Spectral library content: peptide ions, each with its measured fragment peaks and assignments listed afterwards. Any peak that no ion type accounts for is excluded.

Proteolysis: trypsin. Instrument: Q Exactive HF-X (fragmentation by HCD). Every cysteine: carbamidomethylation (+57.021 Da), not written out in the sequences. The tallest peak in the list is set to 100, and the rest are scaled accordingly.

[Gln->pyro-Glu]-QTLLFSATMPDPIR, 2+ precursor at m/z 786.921
987.507 | 100 y9; 439.261 | 96 b4; 385.262 | 88 y3
597.346 | 82 y5; 1134.579 | 56 y10; 411.267 | 53 a4
829.433 | 44 y7; 120.083 | 42 immonium F; 326.176 | 38 b3
900.473 | 36 y8; 728.390 | 34 y6; 586.335 | 28 b5
308.166 | 23 b3-18; 175.122 | 20 y1; 673.361 | 11 b6
655.354 | 11 b6-18; 969.491 | 9 y9-18; 827.440 | 9 b8-18
104.055 | 7 immonium M; 298.181 | 6 a3; 235.113 | 6 internal-FS
Confidence: 99%

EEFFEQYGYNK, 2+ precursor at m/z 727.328
120.083 | 100 immonium F; 259.096 | 38 b2; 901.418 | 27 y7
231.101 | 26 a2; 481.247 | 26 y4; 644.313 | 22 y5
1048.488 | 20 y8; 388.156 | 18 b3-18; 261.159 | 18 y2
267.153 | 17 internal-FF-28; 241.085 | 16 b2-18; 772.373 | 14 y6
277.122 | 13 internal-EF; 129.104 | 12 y1-18; 1195.558 | 12 y9
755.348 | 12 y6-17; 406.167 | 9 b3; 136.078 | 8 immonium Y
295.148 | 8 internal-FF; 147.115 | 7 y1; 102.057 | 6 a1
535.227 | 6 b4-18; 424.224 | 5 y3; 244.133 | 5 y2-17
249.127 | 5 internal-EF-28; 405.182 | 5 internal-FEQ; 258.114 | 3 internal-EQ
130.088 | 3 y1-17; 240.101 | 2 internal-EQ-18; 627.284 | 2 y5-17
1031.462 | 2 y8-17; 525.244 | 2 a4; 221.095 | 2 internal-YG
552.250 | 2 internal-FFEQ; 553.239 | 2 b4; 664.269 | 2 b5-18
Confidence: 99%

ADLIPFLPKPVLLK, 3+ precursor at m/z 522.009
576.389 | 100 y10^2; 794.561 | 74 y7; 300.159 | 33 b3
187.074 | 30 b2; 159.079 | 26 a2; 1151.773 | 20 y10
147.115 | 19 y1; 907.645 | 17 y8; 569.410 | 17 y5
632.933 | 15 y11^2; 129.104 | 15 y1-18; 120.083 | 15 immonium F
454.326 | 13 y8^2; 130.088 | 8 y1-17; 1054.713 | 7 y9
397.783 | 7 y7^2; 260.200 | 7 y2; 527.864 | 5 y9^2
272.164 | 5 a3
Confidence: 99%

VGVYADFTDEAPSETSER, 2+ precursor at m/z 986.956
805.381 | 100 y7; 1221.542 | 57 y11; 876.418 | 47 y8
1483.642 | 40 y13; 1120.492 | 39 y10; 256.170 | 38 b3
1368.613 | 32 y12; 391.196 | 29 y3; 1005.466 | 26 y9
1554.684 | 26 y14; 136.078 | 21 immonium Y; 350.140 | 13 internal-YAD
175.122 | 13 y1; 320.166 | 13 internal-GVY; 492.248 | 13 y4
605.304 | 12 b6; 462.280 | 11 a5; 419.240 | 9 b4
490.276 | 9 b5; 235.111 | 8 internal-YA; 129.104 | 7 a2
587.292 | 6 b6-18; 157.100 | 5 b2; 263.144 | 5 internal-VY
207.117 | 5 internal-YA-28; 968.459 | 4 b9; 304.170 | 4 y2
Confidence: 99%